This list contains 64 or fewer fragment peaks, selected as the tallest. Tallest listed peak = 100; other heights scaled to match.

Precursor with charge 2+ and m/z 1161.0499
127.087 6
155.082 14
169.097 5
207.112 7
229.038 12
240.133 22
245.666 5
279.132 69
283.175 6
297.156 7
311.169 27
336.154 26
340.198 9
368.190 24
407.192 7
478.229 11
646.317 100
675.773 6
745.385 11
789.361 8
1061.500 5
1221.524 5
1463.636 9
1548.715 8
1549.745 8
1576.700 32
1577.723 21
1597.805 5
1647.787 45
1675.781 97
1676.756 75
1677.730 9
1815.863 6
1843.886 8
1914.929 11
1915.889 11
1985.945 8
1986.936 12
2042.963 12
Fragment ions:
y2: 279.132
y3: 336.154
y4: 407.192
y5: 478.229
y7: 646.317
y8: 745.385
y15: 1597.805
b12^2: 675.773
b13: 1463.636
b14: 1576.700
b15: 1675.781
b17: 1843.886
b18: 1914.929
b19: 1985.945
b20: 2042.963
b21-H2O^2: 1061.500
a2: 207.112
a14: 1548.715
a15: 1647.787
a17: 1815.863
int. GP-CO: 127.087
int. GP: 155.082
int. PA: 169.097
int. PAA: 240.133
int. AAGP: 297.156
int. PAAA: 311.169
int. PAAAG: 368.190
b19 13C: 1986.936
Peptide: YAASDSEPERDELLVPAAAGPY (0.90)
Modifications: none
Monoisotopic mass: 2320.0859 Da
Precursor mass error: -0.3 ppm
Share of listed intensity explained: 78%
Protein match: Caskin-1 (CASKIN1, Q8WXD9)
Measured neutral mass: 2320.085 Da
Residues the ladder does not order: Y1-E7, P8-E12, P16-A17, P21-Y22

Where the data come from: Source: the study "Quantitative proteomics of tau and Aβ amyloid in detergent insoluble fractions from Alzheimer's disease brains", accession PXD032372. Derived from Homo sapiens. The sample: material: frontal cortex; clinical group: Alzheimer's disease. Cleaved with trypsin. Note that the data were acquired on Orbitrap Eclipse with HCD fragmentation.